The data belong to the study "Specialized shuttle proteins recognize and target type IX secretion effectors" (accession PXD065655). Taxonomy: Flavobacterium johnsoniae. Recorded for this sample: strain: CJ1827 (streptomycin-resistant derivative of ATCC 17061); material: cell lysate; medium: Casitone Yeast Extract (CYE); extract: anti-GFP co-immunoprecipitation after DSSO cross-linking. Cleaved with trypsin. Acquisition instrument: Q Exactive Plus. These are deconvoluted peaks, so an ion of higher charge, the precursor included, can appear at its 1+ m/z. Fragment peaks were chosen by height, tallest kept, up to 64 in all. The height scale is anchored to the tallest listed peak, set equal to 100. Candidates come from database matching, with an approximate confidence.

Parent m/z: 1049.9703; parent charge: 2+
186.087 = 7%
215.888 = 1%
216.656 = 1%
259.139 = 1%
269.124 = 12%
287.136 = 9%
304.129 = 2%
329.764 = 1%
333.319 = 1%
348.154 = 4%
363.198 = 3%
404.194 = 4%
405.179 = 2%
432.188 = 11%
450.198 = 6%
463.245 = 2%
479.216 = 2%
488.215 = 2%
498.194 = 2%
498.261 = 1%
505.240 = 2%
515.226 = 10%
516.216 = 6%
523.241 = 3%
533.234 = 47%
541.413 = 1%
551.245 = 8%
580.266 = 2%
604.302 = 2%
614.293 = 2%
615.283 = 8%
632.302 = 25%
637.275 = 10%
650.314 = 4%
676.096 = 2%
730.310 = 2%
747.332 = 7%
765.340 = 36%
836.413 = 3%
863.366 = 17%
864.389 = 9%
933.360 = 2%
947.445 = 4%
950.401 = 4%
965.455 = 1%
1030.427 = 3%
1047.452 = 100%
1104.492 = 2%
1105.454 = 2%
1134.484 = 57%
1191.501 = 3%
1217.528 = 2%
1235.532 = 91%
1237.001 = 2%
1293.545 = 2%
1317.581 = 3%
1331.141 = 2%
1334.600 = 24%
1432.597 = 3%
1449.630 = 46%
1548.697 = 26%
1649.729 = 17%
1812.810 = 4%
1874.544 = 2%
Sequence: (+57.02)-AGTYTVDVTSPSPENC(+57.02)TSR
Match confidence: medium, 75%
Peak identities:
363.198: y3
637.275: y5
863.366: y7
950.401: y8
1047.452: y9
1134.484: y10
1235.532: y11
1334.600: y12
1449.630: y13
1548.697: y14
1649.729: y15
1812.810: y16
186.087: b2
287.136: b3
450.198: b4
551.245: b5
650.314: b6
765.340: b7
965.455: b9
1030.427: y9-NH3
515.226: y9-H2O 2+
1217.528: y11-H2O
1317.581: y12-NH3
1432.597: y13-NH3
269.124: b3-H2O
432.188: b4-H2O
533.234: b5-H2O
632.302: b6-H2O
747.332: b7-H2O
947.445: b9-H2O
259.139: a3
479.216: int. YTVD